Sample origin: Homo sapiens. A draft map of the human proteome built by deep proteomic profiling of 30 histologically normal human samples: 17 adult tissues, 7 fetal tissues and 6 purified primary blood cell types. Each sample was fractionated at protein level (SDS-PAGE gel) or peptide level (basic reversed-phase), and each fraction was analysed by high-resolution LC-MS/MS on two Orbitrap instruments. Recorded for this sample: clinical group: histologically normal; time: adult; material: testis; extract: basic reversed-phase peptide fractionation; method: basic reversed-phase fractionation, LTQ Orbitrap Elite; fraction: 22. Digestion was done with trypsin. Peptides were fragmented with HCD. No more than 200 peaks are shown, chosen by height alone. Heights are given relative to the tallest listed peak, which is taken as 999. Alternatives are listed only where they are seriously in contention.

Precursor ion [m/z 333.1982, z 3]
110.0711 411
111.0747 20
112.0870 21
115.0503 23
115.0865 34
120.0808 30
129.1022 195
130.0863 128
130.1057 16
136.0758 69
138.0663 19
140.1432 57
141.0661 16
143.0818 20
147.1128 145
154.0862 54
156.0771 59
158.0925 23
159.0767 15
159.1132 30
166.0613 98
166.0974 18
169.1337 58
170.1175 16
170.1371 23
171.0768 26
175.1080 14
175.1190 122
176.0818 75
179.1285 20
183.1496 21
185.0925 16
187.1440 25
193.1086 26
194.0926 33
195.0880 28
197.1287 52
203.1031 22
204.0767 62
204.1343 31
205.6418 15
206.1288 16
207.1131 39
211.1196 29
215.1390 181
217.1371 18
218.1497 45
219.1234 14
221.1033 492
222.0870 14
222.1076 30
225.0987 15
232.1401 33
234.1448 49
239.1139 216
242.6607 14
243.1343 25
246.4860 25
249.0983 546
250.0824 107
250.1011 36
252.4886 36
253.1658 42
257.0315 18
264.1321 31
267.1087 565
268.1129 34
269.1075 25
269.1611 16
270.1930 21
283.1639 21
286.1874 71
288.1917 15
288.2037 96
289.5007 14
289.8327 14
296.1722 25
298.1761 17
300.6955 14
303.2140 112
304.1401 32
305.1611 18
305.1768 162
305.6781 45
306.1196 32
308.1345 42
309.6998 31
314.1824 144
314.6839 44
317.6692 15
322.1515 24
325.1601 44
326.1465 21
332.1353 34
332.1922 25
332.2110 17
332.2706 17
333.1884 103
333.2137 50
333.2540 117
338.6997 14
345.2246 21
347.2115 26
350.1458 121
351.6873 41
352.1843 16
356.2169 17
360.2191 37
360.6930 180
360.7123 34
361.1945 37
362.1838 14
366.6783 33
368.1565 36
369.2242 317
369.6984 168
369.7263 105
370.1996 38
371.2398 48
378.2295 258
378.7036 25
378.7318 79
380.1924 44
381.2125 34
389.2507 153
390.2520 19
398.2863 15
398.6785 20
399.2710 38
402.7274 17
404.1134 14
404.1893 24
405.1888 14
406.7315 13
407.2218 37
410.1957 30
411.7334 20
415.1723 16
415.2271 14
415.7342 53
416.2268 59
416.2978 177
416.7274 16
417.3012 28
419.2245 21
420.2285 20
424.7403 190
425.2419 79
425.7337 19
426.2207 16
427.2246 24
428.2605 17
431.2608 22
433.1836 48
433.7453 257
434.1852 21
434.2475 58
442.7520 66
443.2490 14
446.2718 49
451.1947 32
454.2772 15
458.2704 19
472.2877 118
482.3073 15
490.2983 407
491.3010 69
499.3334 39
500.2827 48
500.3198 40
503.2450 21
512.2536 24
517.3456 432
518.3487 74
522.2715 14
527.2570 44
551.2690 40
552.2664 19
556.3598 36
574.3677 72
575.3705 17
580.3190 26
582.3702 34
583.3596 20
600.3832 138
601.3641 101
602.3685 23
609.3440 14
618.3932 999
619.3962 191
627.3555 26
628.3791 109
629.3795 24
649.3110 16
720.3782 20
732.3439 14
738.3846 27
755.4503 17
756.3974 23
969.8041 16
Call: LEHTTLRK (secure)
PTMs: none; Chemical formula: C43H76N14O13; Monoisotopic mass: 996.5716 Da; Cleavages seen: 7 of 7; Protein: DNA-directed RNA polymerase II subunit RPB1 (POLR2A, P24928); Species: Homo sapiens; Observed mass: 996.573 Da
Interpreted peaks:
  147.1128 y1
  303.2140 y2
  416.2978 y3
  517.3456 y4
  618.3932 y5
  309.6998 y5^2
  755.4503 y6
  378.2295 y6^2
  252.4886 y6^3
  442.7520 y7^2
  243.1343 b2
  380.1924 b3
  129.1022 y1-H2O
  130.0863 y1-NH3
  286.1874 y2-NH3
  398.2863 y3-H2O
  399.2710 y3-NH3
  499.3334 y4-H2O
  500.3198 y4-NH3
  600.3832 y5-H2O
  601.3641 y5-NH3
  300.6955 y5-H2O^2
  369.2242 y6-H2O^2
  433.7453 y7-H2O^2
  362.1838 b3-H2O
  215.1390 a2
  350.1458 internal EHT-H2O
  368.1565 internal EHT
  371.2398 internal TLR
  472.2877 internal TTLR
  110.0711 immonium H
  112.0870 immonium R-NH3
  111.0747 immonium H M+1
  130.1057 y1-H2O M+1
  369.7263 y6-H2O^2 M+1
  378.7318 y6^2 M+1
  417.3012 y3 M+1
  434.2475 y7-H2O^2 M+1
  518.3487 y4 M+1
  602.3685 y5-NH3 M+1
  619.3962 y5 M+1